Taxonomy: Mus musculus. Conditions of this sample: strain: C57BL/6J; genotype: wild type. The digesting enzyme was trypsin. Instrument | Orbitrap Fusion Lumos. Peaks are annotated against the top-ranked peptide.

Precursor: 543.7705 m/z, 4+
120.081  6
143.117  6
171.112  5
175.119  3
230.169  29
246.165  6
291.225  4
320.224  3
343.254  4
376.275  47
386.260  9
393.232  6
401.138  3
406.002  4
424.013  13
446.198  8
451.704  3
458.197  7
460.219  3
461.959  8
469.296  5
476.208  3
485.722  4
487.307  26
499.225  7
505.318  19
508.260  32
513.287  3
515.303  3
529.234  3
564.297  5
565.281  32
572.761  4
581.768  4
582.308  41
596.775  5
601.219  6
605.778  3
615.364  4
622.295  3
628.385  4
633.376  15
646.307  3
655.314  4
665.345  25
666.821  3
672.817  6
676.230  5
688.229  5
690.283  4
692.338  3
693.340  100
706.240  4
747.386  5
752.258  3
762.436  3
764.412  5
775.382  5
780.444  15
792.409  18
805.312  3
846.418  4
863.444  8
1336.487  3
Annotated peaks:
mz,ion
376.275,y1
505.318,y2
633.376,y3
780.444,y4
460.219,y5(2+)
605.778,y8(2+)
655.314,y9(2+)
393.232,b1
508.260,b2
565.281,b3
693.340,b4
792.409,b5
863.444,b6
487.307,y2-H2O
615.364,y3-H2O
762.436,y4-H2O
451.704,y5-NH3(2+)
596.775,y8-H2O(2+)
646.307,y9-H2O(2+)
775.382,b5-NH3
846.418,b6-NH3
665.345,a4
764.412,a5
143.117,int VA-CO
171.112,int VA
120.081,immonium F
230.169,tag ion
Top candidate: [TMT6plex]-YDGQVAVFGSDFQEK[TMT6plex] with an aluminium ion in place of three protons (+23.958 Da) (unlocalised) [good]
Protein match: Ubiquitin-like modifier-activating enzyme 1 (Uba1, Q02053)
Position in protein: 451-465
Species: Mus musculus